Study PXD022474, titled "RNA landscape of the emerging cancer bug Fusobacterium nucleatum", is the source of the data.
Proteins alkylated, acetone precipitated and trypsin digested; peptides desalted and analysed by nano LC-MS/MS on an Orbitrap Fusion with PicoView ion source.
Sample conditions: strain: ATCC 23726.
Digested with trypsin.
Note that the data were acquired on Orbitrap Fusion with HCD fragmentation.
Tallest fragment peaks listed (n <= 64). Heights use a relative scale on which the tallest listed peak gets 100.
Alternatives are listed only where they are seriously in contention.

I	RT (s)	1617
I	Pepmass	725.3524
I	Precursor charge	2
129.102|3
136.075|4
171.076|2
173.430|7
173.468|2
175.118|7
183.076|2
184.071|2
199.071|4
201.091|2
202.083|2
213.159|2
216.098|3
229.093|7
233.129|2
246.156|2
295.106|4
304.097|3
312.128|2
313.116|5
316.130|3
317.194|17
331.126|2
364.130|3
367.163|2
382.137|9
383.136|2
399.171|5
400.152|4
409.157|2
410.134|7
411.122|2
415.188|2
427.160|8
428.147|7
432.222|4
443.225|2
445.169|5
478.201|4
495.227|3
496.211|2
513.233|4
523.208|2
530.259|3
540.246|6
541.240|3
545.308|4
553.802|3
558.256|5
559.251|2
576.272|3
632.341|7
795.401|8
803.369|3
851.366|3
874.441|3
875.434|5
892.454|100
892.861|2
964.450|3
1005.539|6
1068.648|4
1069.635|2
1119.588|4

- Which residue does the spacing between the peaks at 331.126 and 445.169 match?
  The spacing of 114.043 matches asparagine (N), whose residue mass is 114.043.

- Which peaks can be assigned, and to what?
  175.118 [y1 +R], 246.156 [y2 +A], 317.194 [y3 +A], 432.222 [y4 +D], 545.308 [y5 +L], 632.341 [y6 +S], 795.401 [y7 +Y], 892.454 [y8 +P], 1005.539 [y9 +L], 1119.588 [y10 +N], 331.126 [b3 +ESN], 445.169 [b4 +N], 558.256 [b5 +L], 874.441 [y8-H2O], 875.434 [y8-NH3], 199.071 [b2-H2O], 313.116 [b3-H2O], 427.160 [b4-H2O], 428.147 [b4-NH3], 540.246 [b5-H2O], 530.259 [a5], 184.071 [SN-H2O internal], 202.083 [SN internal], 229.093 [NN internal], 576.272 [PYSLD internal], 136.075 [Y immonium]

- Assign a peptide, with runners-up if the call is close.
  {"ESNNLPYSLDAAR": "99%"}

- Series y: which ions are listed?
  y1, y2, y3, y4, y5, y6, y7, y8, y9 and y10.

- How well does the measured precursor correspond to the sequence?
  The mass error is +0.5 ppm, as the calculated m/z is 725.3521.

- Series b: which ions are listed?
  b3, b4 and b5.

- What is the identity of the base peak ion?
  The signal at m/z 892.454 is annotated y8: the last 8 residues (PYSLDAAR), charge 1+.